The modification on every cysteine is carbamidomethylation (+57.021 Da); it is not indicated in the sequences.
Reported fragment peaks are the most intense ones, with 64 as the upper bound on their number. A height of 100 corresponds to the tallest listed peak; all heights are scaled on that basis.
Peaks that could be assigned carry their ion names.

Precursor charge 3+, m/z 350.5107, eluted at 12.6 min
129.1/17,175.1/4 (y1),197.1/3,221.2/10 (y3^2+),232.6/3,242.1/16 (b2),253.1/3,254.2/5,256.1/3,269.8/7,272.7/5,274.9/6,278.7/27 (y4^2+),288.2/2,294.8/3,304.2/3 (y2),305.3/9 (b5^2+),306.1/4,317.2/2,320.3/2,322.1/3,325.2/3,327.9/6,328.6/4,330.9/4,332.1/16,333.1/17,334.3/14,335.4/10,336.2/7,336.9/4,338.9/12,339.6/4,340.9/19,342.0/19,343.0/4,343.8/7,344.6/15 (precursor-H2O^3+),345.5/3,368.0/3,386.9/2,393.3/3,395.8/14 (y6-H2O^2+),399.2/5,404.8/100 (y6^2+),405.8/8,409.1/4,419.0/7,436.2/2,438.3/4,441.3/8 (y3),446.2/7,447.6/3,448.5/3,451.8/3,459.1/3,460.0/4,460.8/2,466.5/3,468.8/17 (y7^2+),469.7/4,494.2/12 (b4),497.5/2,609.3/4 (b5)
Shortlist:
- LKHDDHER (0.99)
Modified residues: none
Formula: C43H68N16O15
Monoisotopic mass: 1048.5050 Da
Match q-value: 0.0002

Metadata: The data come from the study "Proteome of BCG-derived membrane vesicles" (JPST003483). Source organism: Mycobacterium tuberculosis variant bovis BCG. The sample: strain: BCG; material: membrane vesicles; extract: SDS-PAGE in-gel tryptic digest. The proteins were cleaved with trypsin. Note that the instrument was LTQ Orbitrap Velos Pro. MS2 resolution: low (0.5 m/z tolerance).